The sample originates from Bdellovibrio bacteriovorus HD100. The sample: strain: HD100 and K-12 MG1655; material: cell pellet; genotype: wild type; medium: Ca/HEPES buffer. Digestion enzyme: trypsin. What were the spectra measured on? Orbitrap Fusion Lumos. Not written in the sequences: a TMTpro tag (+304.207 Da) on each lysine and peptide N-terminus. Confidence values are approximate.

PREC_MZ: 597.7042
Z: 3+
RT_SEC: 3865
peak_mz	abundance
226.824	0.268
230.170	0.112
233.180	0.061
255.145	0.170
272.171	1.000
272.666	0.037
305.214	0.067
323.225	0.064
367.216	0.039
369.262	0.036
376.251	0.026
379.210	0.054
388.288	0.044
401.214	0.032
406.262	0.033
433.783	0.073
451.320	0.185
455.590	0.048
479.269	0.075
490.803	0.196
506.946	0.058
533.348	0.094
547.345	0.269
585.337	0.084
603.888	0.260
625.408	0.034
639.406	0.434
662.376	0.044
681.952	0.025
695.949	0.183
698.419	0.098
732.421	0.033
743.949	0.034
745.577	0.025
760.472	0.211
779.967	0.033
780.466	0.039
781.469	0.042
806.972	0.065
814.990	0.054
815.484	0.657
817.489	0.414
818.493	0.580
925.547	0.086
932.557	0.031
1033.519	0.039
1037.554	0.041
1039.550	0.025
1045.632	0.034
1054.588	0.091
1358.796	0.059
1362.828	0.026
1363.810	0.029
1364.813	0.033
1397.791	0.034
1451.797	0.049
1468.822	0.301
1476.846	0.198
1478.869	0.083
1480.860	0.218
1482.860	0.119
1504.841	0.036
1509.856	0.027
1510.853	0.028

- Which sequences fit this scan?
  KENILALEPR - 99%

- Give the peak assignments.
  255.145 [y2-NH3]; 272.171 [y2]; 305.214 [intact tag]; 369.262 [b1 2+]; 401.214 [y3]; 433.783 [b2 2+]; 490.803 [b3 2+]; 547.345 [b4 2+]; 585.337 [y5]; 603.888 [b5 2+]; 639.406 [b6 2+]; 695.949 [b7 2+]; 698.419 [y6]; 760.472 [b8 2+]; 925.547 [y8]; 1037.554 [y9-NH3]; 1054.588 [y9]

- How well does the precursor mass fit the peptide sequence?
  The m/z should be 597.7043 in theory, so the error is -0.2 ppm.